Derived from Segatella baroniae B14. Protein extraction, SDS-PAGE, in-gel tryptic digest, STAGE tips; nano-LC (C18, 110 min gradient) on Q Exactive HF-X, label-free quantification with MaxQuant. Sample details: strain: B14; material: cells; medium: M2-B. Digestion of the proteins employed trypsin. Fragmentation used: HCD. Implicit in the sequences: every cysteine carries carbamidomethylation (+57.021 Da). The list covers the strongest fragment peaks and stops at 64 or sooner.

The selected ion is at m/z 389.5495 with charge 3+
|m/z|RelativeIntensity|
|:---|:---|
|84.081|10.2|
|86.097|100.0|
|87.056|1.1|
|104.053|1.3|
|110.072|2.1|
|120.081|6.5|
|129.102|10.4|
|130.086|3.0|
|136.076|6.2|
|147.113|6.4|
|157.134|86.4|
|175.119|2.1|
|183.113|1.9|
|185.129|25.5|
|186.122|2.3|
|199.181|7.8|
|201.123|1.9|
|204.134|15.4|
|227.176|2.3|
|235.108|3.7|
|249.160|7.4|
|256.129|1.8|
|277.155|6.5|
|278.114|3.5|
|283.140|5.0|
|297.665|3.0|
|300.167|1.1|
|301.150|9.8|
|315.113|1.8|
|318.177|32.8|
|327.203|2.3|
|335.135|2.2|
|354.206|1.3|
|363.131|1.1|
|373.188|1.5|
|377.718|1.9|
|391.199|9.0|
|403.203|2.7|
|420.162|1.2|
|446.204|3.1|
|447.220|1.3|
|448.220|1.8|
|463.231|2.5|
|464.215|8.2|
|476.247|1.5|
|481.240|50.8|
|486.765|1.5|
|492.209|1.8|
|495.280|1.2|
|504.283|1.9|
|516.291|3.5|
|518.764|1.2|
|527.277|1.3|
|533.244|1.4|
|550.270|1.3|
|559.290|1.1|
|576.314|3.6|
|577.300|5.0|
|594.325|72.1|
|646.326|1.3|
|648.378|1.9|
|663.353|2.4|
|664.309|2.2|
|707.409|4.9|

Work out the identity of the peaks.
{"imm(K-NH3)": 84.081, "imm(L/I)": 86.097, "imm(N)": 87.056, "imm(M)": 104.053, "imm(H)": 110.072, "y1-H2O": 129.102, "y1-NH3": 130.086, "y1": 147.113, "y3-CH4SO": 327.203, "y3-H2O": 373.188, "y6 2+": 377.718, "y3": 391.199, "y9-CH4SO 2+": 495.280, "y4": 504.283, "y9-NH3 2+": 518.764, "y9 2+": 527.277, "b5-NH3": 533.244, "b5": 550.270, "b6-NH3": 646.326, "b6": 663.353}

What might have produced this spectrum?
LNGQHILPM[+15.9949]K (prob. 0.99)
Probable co-eluting peptide: ALIYNGK (2+, m/z 389.73): b2 185.129, y2 204.134, y3 318.177, y4 481.240, y5 594.325, y6 707.409